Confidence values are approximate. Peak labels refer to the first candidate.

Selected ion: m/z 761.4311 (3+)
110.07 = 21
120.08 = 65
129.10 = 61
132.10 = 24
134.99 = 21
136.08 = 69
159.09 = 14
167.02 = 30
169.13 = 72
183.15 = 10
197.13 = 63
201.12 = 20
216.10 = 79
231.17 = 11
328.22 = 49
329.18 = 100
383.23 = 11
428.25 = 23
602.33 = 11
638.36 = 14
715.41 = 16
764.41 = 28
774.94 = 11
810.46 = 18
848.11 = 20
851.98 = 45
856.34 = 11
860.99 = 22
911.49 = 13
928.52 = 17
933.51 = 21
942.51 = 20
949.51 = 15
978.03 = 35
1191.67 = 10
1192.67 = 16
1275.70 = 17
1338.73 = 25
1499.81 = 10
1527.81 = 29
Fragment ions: [(132.10, "y1"), (231.17, "y2"), (328.22, "y3"), (216.10, "b2"), (329.18, "b3"), (428.25, "b4"), (1191.67, "b10"), (1338.73, "b11"), (774.94, "b13 2+"), (810.46, "b14 2+"), (860.99, "b15 2+"), (942.51, "b16 2+"), (978.03, "b17 2+"), (851.98, "b15-H2O 2+"), (933.51, "b16-H2O 2+"), (169.13, "internal VP-CO"), (197.13, "internal VP"), (383.23, "internal PLAT"), (110.07, "imm H"), (120.08, "imm F"), (136.08, "imm Y")]
Possible peptides: {"TNLVPYPRIHFPLATYAPVI": "high, 99%"}
Modifications: none | Chemical formula: C111H168N26O26 | Monoisotopic mass: 2281.2623 Da | Precursor neutral mass: 2281.271 Da

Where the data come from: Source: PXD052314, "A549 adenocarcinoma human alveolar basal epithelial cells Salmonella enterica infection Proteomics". Species in the dataset: Escherichia coli and Homo sapiens. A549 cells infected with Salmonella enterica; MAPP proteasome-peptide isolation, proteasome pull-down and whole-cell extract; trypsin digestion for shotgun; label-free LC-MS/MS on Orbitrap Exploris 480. Sample conditions: strain: A549; material: cells. Protease treatment was omitted before the peptides were measured. Spectra from Orbitrap Exploris 480, fragmentation method HCD.